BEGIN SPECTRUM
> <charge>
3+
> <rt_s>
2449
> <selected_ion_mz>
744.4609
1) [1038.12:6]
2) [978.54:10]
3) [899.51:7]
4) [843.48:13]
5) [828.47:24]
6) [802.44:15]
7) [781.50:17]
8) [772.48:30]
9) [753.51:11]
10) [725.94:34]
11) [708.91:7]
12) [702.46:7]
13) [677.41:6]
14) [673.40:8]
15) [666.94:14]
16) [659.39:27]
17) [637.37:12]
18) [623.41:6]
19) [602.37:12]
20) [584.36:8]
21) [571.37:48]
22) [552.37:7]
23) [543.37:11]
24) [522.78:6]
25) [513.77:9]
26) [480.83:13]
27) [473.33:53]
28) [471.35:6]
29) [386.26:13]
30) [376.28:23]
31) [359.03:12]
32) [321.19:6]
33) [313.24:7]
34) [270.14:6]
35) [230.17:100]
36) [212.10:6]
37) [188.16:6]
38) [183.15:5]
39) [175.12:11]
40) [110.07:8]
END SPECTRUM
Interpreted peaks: y1+ +K[+229.1629] at 376.28, y2+ +P at 473.33, y3+ +E at 602.37, y5+ +PE at 828.47, y6+ +A at 899.51, y8++ +PK[+229.1629] at 677.41, y9++ +P at 725.94, b2+ +[+229.1629]-LK[+100.0160] at 571.37, b4+ +PL at 781.50, b7++ +PPK[+229.1629] at 666.94, b8++ +A at 702.46, y3-H2O+ at 584.36, a2+ at 543.37, a4+ at 753.51, internal PPK[+229.1629] at 552.37, internal PPK[+229.1629]A at 623.41, cleaved tag at 230.17
Likeliest peptide: [+229.1629]-LK[+100.0160]PLPPK[+229.1629]APEEPK[+229.1629]
Posterior probability: 90%
Formula: C96[13C]12H178N19[15N]3O27
Calculated monoisotopic mass: 2230.3545 Da
Precursor error: +2.8 ppm
Share of listed intensity explained: 61%
Bonds covered: 8 of 12
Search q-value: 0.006
Measured neutral mass: 2230.361 Da

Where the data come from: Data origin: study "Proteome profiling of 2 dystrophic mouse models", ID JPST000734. The material is from Mus musculus. Experimental condition: strain: C57BL/6 background; material: tibialis anterior muscle; health: mixed: healthy and Duchenne muscular dystrophy models; multiplexed genotypes: wild type, mdx, mdx52 (3 mice each); fraction: IEF fraction 71. The digest was prepared with trypsin. Acquisition details: instrument Q Exactive, fragmentation HCD.